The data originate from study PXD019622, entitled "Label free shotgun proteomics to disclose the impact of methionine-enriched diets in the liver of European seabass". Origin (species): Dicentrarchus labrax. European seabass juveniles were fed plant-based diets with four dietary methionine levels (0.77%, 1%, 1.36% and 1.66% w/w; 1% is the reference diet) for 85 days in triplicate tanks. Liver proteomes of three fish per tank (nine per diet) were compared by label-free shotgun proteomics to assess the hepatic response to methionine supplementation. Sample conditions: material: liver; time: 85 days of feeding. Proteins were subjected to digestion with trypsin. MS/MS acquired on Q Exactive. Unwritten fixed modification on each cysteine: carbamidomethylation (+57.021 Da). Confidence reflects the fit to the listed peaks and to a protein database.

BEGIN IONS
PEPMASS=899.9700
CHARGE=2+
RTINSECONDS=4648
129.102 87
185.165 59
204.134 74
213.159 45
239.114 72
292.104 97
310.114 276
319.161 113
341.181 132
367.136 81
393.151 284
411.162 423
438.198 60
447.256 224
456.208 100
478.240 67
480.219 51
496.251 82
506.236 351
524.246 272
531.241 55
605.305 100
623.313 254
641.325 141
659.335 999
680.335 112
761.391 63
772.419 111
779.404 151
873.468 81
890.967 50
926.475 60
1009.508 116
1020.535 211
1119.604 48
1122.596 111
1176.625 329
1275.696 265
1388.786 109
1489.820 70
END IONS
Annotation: y1-18 at 129.102; int IV-28 at 185.165; y2 at 204.134; int IV at 213.159; int HT at 239.114; b3-18 at 292.104; b3 at 310.114; y3 at 319.161; int PDK at 341.181; b4-18 at 393.151; b4 at 411.162; y4 at 447.256; int PDKD at 456.208; a5 at 496.251; b5-18 at 506.236; b5 at 524.246; b6-18 at 605.305; b6 at 623.313; y6-18 at 641.325; y6 at 659.335; b7 at 680.335; b8-18 at 761.391; y7 at 772.419; b8 at 779.404; y8 at 873.468; parent-18^2+ at 890.967; b9 at 926.475; b10-18 at 1009.508; y9 at 1020.535; y10 at 1119.604; b11-18 at 1122.596; y11 at 1176.625; y12 at 1275.696; y13 at 1388.786; y14 at 1489.820
Sequences that fit: {"DGHTIVGVFTIPDKDGK": 0.99}
Modifications: none
Calculated mass: 1797.9261 Da
Share of listed intensity explained: 95%
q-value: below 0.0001
Protein match: formyltetrahydrofolate dehydrogenase (aldh1l1, A0A8C4HCS5)